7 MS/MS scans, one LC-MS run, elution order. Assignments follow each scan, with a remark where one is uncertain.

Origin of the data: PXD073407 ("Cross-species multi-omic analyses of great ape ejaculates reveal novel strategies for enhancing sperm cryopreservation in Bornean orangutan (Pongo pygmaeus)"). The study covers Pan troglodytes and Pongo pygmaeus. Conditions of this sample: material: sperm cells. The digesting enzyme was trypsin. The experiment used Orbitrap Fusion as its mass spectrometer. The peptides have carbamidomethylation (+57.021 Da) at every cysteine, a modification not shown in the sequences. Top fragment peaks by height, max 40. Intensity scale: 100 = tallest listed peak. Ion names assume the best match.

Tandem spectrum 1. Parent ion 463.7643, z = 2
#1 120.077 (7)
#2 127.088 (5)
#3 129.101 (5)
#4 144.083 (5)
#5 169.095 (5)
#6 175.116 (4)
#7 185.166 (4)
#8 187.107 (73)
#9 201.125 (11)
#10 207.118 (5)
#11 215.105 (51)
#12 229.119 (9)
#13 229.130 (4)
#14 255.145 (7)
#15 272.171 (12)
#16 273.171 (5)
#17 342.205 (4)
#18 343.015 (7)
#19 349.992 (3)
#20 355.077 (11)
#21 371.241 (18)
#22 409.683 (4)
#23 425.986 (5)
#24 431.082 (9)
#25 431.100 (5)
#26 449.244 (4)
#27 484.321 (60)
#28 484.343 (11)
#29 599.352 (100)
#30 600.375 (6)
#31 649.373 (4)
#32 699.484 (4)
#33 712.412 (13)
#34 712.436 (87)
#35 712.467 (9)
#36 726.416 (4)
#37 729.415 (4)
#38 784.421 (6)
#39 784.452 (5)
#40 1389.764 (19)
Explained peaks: 175.116 y1 +R; 272.171 y2 +P; 371.241 y3 +V; 484.321 y4 +L; 599.352 y5 +D; 712.436 y6 +L; 215.105 b2 +DV; 255.145 y2-NH3; 187.107 a2; 201.125 int. LD-CO; 229.119 int. LD; 342.205 int. LDL
Candidates:
1) DVLDLVPR (prob. 99%)
Mods: none
Matched intensity: 71%
Backbone bonds with an ion: 6 of 7
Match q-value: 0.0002
Observed mass: 925.514 Da

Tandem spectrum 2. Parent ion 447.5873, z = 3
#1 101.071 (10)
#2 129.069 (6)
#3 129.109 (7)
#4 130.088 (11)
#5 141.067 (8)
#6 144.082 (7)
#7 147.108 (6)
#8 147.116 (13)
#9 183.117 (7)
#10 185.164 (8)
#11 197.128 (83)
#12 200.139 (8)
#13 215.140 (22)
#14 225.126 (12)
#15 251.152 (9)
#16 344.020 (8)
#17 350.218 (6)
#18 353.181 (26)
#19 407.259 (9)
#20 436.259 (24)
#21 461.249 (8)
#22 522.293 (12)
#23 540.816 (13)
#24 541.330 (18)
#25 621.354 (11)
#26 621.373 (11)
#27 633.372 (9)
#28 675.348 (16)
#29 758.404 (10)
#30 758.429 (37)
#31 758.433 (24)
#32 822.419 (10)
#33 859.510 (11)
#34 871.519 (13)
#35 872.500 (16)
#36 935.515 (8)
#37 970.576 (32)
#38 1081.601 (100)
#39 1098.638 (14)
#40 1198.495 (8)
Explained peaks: 147.116 y1 +K; 407.259 y3 +FL; 522.293 y4 +D; 621.354 y5 +V; 758.429 y6 +H; 871.519 y7 +L; 436.259 y7++; 970.576 y8 +V; 1098.638 y9 +Q; 130.088 y1-NH3; 1081.601 y9-NH3; 540.816 y9-H2O++; 225.126 b2-H2O; 353.181 b3-H2O; 215.140 a2; 251.152 int. LH; 350.218 int. VLH; 101.071 imm Q
Candidates:
1) ELQVLHVDFLK (prob. 99%)
Mods: none
Matched intensity: 56%
Backbone bonds with an ion: 8 of 10
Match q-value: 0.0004
Observed mass: 1339.740 Da

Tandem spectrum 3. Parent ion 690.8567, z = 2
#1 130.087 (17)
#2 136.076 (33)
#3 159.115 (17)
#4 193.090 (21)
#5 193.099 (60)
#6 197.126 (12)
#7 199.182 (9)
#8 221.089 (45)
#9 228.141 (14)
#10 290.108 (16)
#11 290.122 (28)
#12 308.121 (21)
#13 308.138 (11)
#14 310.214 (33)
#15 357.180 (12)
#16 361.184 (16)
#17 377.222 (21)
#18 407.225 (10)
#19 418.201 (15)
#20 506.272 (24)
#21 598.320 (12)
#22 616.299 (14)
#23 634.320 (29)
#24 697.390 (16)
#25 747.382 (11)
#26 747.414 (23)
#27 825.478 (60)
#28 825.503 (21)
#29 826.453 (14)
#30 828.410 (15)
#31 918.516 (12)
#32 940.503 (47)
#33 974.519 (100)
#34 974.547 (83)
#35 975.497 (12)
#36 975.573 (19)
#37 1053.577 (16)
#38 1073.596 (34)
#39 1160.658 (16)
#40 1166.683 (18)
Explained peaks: 377.222 y3 +VMK; 506.272 y4 +E; 974.547 y9; 1073.596 y10 +V; 221.089 b2 +GY; 308.121 b3 +S; 634.320 b7; 747.414 b8 +L; 130.087 y1-NH3; 290.108 b3-H2O; 616.299 b7-H2O; 193.099 a2; 357.180 int. QEV; 136.076 imm Y
Candidates:
1) GYSVGGLLQEVMK (prob. 99%)
Mods: none
Matched intensity: 43%
Backbone bonds with an ion: 7 of 12
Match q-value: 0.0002
Observed mass: 1379.699 Da

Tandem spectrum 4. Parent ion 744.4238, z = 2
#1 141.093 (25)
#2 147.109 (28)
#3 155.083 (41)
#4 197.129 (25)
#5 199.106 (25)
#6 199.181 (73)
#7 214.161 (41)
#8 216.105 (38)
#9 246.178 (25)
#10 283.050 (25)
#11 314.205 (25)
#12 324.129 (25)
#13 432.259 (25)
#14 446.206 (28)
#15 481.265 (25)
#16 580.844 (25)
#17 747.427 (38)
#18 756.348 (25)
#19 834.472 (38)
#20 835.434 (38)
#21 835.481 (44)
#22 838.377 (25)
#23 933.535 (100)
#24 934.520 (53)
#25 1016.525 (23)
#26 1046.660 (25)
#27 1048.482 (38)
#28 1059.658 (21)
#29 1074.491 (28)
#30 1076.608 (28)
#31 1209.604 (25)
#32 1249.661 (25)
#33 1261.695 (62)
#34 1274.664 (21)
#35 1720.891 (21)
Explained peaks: none made
Candidates: no peptide assigned
Observed mass: 1486.833 Da

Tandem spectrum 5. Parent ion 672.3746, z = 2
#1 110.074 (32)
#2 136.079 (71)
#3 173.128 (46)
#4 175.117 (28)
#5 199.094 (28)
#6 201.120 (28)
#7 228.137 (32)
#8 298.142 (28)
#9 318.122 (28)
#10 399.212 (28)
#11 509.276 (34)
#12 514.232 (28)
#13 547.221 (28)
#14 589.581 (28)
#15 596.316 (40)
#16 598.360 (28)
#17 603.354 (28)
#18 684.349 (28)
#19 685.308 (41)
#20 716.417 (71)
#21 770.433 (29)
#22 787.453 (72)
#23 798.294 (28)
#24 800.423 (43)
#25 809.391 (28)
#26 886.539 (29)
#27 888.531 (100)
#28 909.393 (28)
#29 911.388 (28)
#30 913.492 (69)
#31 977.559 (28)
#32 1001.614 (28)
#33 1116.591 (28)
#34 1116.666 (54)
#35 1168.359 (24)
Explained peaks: 175.117 y1 +R; 603.354 y5; 716.417 y6 +I; 787.453 y7 +A; 888.531 y8 +T; 1001.614 y9 +L; 228.137 b2 +NI; 770.433 y7-NH3
Candidates:
1) NIDLTAIISDLR (prob. 99%)
Mods: none
Matched intensity: 29%
Backbone bonds with an ion: 7 of 11
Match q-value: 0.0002
Observed mass: 1342.735 Da

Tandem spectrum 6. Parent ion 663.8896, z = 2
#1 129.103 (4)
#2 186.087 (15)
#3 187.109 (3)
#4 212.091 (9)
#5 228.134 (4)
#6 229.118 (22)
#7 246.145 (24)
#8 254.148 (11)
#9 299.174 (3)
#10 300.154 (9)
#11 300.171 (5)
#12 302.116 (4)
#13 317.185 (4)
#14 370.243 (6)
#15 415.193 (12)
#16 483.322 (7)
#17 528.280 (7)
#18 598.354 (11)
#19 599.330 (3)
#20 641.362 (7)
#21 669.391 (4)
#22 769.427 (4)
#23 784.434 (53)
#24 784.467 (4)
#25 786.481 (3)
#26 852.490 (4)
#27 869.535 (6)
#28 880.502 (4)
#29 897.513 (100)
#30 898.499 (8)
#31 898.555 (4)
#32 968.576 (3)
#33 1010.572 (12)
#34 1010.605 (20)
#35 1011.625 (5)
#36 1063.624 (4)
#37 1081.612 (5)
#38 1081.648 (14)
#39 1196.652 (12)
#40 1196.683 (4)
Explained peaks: 246.145 y2 +NL; 317.185 y3 +A; 370.243 b3 +KQL; 483.322 b4 +L; 598.354 b5 +D; 784.434 b6 +W; 897.513 b7 +L; 1010.605 b8 +L; 1081.648 b9 +A; 228.134 y2-H2O; 229.118 y2-NH3; 299.174 y3-H2O; 300.154 y3-NH3; 880.502 b7-NH3; 1063.624 b9-H2O; 186.087 int. AN; 300.171 int. WL; 528.280 int. LLDW
Candidates:
1) KQLLDWLLANL (prob. 99%)
Mods: none
Matched intensity: 70%
Backbone bonds with an ion: 7 of 10
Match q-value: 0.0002
Observed mass: 1325.765 Da

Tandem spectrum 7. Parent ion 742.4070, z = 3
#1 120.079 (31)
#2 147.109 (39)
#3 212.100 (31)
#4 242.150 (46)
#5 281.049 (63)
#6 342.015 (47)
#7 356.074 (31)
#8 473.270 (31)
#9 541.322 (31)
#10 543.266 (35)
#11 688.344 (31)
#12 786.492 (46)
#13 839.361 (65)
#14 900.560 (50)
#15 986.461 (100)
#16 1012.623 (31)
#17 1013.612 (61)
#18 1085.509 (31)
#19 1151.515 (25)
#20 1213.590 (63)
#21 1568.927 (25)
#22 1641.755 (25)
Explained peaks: 147.109 y1 +K; 473.270 y4 +QTP; 1012.623 y9; 212.100 b2 +NP; 986.461 b10; 1085.509 b11 +V; 1213.590 b12 +Q; 242.150 int. ALG; 120.079 imm F
Candidates:
1) NPSPALGSDFVQLLSLLQTPK (prob. 90%)
Mods: none
Matched intensity: 43%
Backbone bonds with an ion: 6 of 20
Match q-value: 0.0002
Observed mass: 2224.199 Da